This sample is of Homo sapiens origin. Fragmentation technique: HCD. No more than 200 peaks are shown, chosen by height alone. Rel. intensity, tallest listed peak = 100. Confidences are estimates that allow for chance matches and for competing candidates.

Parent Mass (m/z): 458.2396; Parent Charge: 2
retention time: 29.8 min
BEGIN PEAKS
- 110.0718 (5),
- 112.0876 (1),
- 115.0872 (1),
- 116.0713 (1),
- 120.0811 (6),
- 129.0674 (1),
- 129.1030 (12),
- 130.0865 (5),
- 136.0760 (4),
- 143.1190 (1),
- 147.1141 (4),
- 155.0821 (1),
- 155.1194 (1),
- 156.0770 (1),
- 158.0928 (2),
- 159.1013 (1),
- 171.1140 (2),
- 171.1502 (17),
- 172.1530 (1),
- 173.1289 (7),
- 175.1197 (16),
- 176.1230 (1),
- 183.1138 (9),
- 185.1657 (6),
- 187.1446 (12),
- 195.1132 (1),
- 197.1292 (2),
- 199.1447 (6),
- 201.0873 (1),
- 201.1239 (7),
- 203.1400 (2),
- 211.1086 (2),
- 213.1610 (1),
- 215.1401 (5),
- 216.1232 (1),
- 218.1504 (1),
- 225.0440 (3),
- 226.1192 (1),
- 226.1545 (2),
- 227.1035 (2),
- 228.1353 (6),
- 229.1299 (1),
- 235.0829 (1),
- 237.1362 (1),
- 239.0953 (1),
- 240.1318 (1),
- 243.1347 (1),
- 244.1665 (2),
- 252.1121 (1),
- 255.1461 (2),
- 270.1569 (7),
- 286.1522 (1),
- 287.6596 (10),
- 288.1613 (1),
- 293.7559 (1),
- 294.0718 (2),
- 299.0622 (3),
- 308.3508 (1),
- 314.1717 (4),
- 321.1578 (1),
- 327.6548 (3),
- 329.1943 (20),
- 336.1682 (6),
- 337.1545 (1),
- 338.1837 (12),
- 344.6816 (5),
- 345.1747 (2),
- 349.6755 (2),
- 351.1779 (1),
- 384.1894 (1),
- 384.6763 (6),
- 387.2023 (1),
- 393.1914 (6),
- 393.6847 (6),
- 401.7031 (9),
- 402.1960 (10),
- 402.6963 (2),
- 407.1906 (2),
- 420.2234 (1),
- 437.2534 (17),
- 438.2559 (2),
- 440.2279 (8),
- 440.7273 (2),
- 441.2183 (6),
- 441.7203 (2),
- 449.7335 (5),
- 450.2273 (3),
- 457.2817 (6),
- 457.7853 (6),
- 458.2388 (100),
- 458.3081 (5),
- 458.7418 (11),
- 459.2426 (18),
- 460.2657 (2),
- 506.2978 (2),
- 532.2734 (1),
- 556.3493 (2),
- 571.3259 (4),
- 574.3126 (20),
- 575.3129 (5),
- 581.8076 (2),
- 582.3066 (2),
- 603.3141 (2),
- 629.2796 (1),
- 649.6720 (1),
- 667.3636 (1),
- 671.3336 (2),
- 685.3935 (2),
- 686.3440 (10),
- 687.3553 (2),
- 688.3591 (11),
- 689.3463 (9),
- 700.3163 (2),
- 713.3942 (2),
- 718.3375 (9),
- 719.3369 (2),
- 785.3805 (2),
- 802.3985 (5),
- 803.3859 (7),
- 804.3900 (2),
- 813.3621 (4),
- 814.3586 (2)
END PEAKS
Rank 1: LNNHVYR 90%
Mods: none
Intensity explained: 26%
Bonds covered: 6 of 6
Protein: Protein O-glucosyltransferase 3 (POGLUT3, Q7Z4H8)
Organism: Homo sapiens
Peak assignments: 175.1197 -> y1, 338.1837 -> y2, 437.2534 -> y3, 574.3126 -> y4, 287.6596 -> y4++, 688.3591 -> y5, 344.6816 -> y5++, 802.3985 -> y6, 401.7031 -> y6++, 228.1353 -> b2, 158.0928 -> y1-NH3, 321.1578 -> y2-NH3, 420.2234 -> y3-NH3, 671.3336 -> y5-NH3, 336.1682 -> y5-NH3++, 393.1914 -> y6-NH3++, 211.1086 -> b2-NH3, 449.7335 -> precursor-NH3++, 351.1779 -> internal NHV, 110.0718 -> Imm-H, 112.0876 -> Imm-R-NH3, 136.0760 -> Imm-Y, 176.1230 -> y1 isotope, 288.1613 -> y4++ isotope, 438.2559 -> y3 isotope, 575.3129 -> y4 isotope